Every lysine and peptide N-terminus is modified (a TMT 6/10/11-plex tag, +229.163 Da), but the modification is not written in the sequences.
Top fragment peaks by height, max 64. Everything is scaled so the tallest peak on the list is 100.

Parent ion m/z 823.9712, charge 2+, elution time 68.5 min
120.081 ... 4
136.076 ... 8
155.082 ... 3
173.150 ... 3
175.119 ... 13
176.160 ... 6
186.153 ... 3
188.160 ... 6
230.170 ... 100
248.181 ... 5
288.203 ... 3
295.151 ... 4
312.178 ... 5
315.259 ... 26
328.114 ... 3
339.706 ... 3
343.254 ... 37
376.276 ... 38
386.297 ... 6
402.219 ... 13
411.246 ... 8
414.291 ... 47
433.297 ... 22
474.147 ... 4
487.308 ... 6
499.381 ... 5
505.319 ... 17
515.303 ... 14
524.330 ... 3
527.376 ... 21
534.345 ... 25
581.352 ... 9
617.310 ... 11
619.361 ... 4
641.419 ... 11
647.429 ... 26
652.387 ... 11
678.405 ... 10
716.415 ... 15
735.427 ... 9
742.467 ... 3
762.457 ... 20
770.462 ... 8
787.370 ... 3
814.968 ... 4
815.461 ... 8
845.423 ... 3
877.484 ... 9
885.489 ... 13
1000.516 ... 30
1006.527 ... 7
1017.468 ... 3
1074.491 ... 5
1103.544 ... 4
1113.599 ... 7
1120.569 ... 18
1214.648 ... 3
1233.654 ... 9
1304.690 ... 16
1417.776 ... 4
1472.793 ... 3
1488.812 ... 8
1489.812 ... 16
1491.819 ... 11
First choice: IAINEDDITGK (high, 99%)
Modifications: only the fixed ones; Formula: C66[13C]8H125N15[15N]2O24; Calculated monoisotopic mass: 1645.9292 Da; Error: -0.8 ppm; Intensity explained: 67%; From protein: SD03094p (mop, Q960G3); Residues: 580-590; Neutral mass: 1645.928 Da
Assignments:
ion	m/z
cleaved tag	230.170
a1	315.259
b1	343.254
y1	376.276
a2	386.297
b2	414.291
y2	433.297
int NEDD	474.147
a3	499.381
b3	527.376
y3	534.345
b4	641.419
y4	647.429
a5	742.467
y5	762.457
b5	770.462
p-H2O++	814.968
p-NH3++	815.461
y6	877.484
b6	885.489
b7	1000.516
y7	1006.527
y8-NH3	1103.544
b8	1113.599
y8	1120.569
b9	1214.648
y9	1233.654
y10	1304.690

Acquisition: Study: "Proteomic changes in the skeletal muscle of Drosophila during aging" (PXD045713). The sample was sourced from Drosophila melanogaster. Sample details: run type: fraction series; strain: w1118; material: thorax (skeletal muscle), male; mixed conditions: age 1 week and 8 weeks; fraction: 14. The protein sample was treated with trypsin for digestion. Fragment spectra were generated by HCD and measured on Orbitrap Fusion.